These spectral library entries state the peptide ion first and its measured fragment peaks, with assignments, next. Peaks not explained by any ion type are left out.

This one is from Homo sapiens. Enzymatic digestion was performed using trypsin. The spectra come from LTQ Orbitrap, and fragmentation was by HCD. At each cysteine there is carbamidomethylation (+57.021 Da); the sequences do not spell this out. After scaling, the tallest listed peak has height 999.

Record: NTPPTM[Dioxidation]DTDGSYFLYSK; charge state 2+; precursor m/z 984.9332
1753.765 [72] (y15)
1656.718 [112] (y14)
1559.663 [47] (y13)
1458.617 [39] (y12)
1295.578 [59] (y11)
1180.552 [52] (y10)
964.481 [96] (y8)
877.388 [999] (y15²⁺)
868.383 [77] (y15-H2O²⁺)
828.861 [121] (y14²⁺)
657.369 [45] (y5)
574.221 [54] (internal-PPTM[Dioxidation]D)
510.294 [99] (y4)
459.194 [26] (internal-PPTM[Dioxidation])
397.210 [221] (y3)
296.163 [30] (internal-TPP)
295.142 [36] (b3-H2O)
285.156 [45] (a3)
234.145 [280] (y2)
216.135 [41] (y2-H2O)
216.099 [58] (b2)
198.088 [40] (b2-H2O)
188.103 [101] (a2)
147.113 [106] (y1)
136.076 [257] (imm Y)
130.087 [49] (y1-NH3)
129.103 [87] (y1-H2O)
120.081 [197] (imm F)
Match probability: 0.90

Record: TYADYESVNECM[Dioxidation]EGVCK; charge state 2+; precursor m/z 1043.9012
1473.565 [176] (y12)
1455.563 [89] (y12-H2O)
1344.534 [377] (y11)
1257.484 [145] (y10)
1158.403 [392] (y9)
915.326 [176] (y7)
592.280 [83] (y5)
463.234 [423] (y4)
451.182 [264] (b4)
408.141 [98] (internal-DYE)
350.136 [260] (internal-YAD)
336.158 [123] (b3)
307.144 [416] (y2)
265.119 [493] (b2)
237.124 [999] (a2)
147.114 [134] (y1)
136.076 [303] (imm Y)
Match probability: 0.90